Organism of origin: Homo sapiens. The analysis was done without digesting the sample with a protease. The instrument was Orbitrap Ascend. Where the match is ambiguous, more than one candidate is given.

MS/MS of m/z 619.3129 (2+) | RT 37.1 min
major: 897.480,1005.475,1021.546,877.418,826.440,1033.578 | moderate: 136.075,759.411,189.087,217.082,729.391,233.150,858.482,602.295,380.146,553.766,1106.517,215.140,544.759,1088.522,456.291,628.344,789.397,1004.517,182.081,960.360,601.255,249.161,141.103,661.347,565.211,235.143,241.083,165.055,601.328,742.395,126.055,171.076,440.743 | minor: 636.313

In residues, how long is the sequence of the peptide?
10 residues long.

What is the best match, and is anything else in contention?
SEYVRNQQTI
Certainty: secure

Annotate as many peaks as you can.
136.075 [Y immonium]; 189.087 [a2]; 215.140 [y2-H2O]; 217.082 [b2]; 233.150 [y2]; 380.146 [b3]; 544.759 [b9-H2O^2]; 553.766 [b9^2]; 759.411 [y6]; 858.482 [y7]; 877.418 [b7]; 1004.517 [y8-NH3]; 1005.475 [b8]; 1021.546 [y8]; 1088.522 [b9-H2O]; 1106.517 [b9]